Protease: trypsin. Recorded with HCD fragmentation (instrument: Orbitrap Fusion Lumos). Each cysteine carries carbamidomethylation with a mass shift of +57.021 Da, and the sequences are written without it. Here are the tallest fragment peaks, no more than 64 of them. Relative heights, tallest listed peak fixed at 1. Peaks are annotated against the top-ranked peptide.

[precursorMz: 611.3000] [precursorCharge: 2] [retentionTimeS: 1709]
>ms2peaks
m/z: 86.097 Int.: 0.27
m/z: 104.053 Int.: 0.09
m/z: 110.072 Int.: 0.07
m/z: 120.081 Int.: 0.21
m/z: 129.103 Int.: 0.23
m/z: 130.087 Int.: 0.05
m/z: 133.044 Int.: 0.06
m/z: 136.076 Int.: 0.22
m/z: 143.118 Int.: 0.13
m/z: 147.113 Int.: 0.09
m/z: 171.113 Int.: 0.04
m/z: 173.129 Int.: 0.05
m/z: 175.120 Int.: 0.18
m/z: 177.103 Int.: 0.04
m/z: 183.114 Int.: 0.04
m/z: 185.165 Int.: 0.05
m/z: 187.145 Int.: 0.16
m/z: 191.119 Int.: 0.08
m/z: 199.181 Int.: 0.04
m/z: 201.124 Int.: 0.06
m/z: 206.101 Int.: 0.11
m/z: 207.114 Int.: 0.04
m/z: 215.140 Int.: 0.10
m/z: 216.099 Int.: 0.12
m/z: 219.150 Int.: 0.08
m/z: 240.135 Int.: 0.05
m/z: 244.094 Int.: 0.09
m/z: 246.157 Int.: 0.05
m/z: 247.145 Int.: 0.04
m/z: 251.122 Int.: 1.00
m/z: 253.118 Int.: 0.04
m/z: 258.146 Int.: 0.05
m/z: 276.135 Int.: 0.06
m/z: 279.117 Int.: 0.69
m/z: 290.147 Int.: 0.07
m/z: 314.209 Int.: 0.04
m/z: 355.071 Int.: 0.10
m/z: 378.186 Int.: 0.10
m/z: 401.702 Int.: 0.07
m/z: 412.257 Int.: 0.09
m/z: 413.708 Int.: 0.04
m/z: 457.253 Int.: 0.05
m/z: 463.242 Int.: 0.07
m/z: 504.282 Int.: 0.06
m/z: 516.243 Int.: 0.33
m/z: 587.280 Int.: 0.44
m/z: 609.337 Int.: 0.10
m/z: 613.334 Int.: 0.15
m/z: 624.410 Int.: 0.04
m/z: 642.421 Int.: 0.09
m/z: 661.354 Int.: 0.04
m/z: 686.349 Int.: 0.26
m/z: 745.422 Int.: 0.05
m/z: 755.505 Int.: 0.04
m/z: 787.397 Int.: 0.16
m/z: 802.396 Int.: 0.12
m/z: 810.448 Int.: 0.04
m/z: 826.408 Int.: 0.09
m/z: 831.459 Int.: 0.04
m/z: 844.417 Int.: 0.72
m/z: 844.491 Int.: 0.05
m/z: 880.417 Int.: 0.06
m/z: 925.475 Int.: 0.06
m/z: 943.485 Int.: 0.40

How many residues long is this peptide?
A total of 11 residues.

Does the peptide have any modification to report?
Modifications to report: none.

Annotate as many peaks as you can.
251.122 a2, 844.417 y8, 279.117 b2, 587.280 y5, 943.485 y9, 516.243 y4, 686.349 y6, 120.081 immonium F, 175.120 y1, 787.397 y7, 143.118 int(VA-CO), 378.186 b3, 104.053 immonium M, 826.408 y8-H2O, 219.150 int(FV-CO), 290.147 y2, 463.242 y9-H2O++, 925.475 y9-H2O, 201.124 int(TV), 240.135 int(VGT-H2O), 258.146 int(VGT), 173.129 int(TV-CO), 183.114 int(TV-H2O), 413.708 y8-H2O++, 247.145 int(FV), 171.113 int(VA)

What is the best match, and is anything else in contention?
1. MFVGTVAPEDR - 99%

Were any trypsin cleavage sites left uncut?
None were missed.

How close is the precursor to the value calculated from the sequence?
The computed m/z is 611.3003; the error is therefore -0.4 ppm.

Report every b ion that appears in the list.
b2 and b3.